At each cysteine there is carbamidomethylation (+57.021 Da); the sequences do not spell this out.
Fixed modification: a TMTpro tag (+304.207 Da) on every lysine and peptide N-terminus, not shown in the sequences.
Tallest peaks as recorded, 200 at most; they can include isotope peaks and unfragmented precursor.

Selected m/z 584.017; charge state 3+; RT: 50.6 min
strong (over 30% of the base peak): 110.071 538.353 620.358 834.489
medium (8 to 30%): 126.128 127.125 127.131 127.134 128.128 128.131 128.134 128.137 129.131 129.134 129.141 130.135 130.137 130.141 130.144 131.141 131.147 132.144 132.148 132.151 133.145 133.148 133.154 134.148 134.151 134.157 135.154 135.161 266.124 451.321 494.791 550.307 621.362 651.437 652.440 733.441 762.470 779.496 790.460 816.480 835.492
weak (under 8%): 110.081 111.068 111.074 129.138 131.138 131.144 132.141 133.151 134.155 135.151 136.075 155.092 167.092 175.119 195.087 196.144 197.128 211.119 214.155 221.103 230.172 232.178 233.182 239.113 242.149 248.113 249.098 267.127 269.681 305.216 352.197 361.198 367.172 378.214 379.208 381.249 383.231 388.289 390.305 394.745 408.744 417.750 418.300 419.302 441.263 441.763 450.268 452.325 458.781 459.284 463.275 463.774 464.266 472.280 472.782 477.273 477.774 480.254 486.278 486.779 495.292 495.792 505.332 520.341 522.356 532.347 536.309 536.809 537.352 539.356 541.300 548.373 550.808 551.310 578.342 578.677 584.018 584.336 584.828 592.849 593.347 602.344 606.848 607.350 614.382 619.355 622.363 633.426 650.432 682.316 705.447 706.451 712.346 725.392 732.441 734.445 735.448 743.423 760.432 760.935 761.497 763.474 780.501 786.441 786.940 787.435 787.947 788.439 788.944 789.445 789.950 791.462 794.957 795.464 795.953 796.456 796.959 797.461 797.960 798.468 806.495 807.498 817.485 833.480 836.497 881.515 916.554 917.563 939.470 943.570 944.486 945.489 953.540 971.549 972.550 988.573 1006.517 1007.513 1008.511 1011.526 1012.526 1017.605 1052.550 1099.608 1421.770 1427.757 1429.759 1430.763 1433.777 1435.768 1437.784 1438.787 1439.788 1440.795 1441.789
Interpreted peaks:
ion	m/z
y1	451.32
y2	538.35
y2(2+)	269.68
y3	651.44
y4	779.50
y5	916.55
y5(2+)	458.78
y6	1017.61
b1	418.30
b2	505.33
b3	620.36
b4	733.44
b5	834.49
b6	971.55
b6(2+)	486.28
b7	1099.61
b7(2+)	550.31
b8(2+)	606.85
y2-H2O	520.34
y3-H2O	633.43
y4-NH3	762.47
y4-H2O(2+)	381.25
y5-NH3(2+)	450.27
b3-H2O	602.34
b5-H2O	816.48
b6-H2O	953.54
b6-H2O(2+)	477.27
b7-H2O(2+)	541.30
a1	390.31
a4	705.45
a5	806.50
precursor-NH3(3+)	578.34
precursor(3+)	584.02
int(TH-CO)	211.12
int(QI-CO)	214.16
int(TH-H2O)	221.10
int(TH)	239.11
int(QI)	242.15
int(HQ)	266.12
int(LTH)	352.20
int(THQ)	367.17
int(HQI)	379.21
int(LTHQ)	480.25
imm. H	110.07
intact tag	305.22
reporter ion	126.13
reporter ion	127.13
reporter ion	127.13
reporter ion	127.13
reporter ion	128.13
reporter ion	128.13
reporter ion	128.13
reporter ion	128.14
reporter ion	129.13
reporter ion	129.13
reporter ion	129.14
reporter ion	129.14
reporter ion	130.14
reporter ion	130.14
reporter ion	130.14
reporter ion	130.14
reporter ion	131.14
reporter ion	131.14
reporter ion	131.14
reporter ion	131.15
reporter ion	132.14
reporter ion	132.14
reporter ion	132.15
reporter ion	132.15
reporter ion	133.15
reporter ion	133.15
reporter ion	133.15
reporter ion	133.15
reporter ion	134.15
reporter ion	134.15
reporter ion	134.16
reporter ion	134.16
reporter ion	135.15
reporter ion	135.15
reporter ion	135.16
imm. H iso1	111.07
int(HQ) iso1	267.13
b1 iso1	419.30
y1 iso1	452.33
y5(2+) iso1	459.28
b6-H2O(2+) iso1	477.77
b6(2+) iso1	486.78
y2 iso1	539.36
b7(2+) iso1	550.81
b7(2+) iso2	551.31
precursor-NH3(3+) iso1	578.68
b8(2+) iso1	607.35
b3 iso1	621.36
b3 iso2	622.36
y3 iso1	652.44
a4 iso1	706.45
b4 iso1	734.45
b4 iso2	735.45
y4-NH3 iso1	763.47
y4 iso1	780.50
a5 iso1	807.50
b5-H2O iso1	817.49
b5 iso1	835.49
b5 iso2	836.50
y5 iso1	917.56
b6 iso1	972.55
Best candidate: LSDLTHQISK - 0.99
Mods: only the fixed ones; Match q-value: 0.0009; Measured neutral mass: 1749.029 Da; Termini: one end was not made by the enzyme; Residues the ladder does not order: none

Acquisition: Species: Homo sapiens. Sample details: material: cells. The digest was prepared with trypsin. Dissociation method: HCD.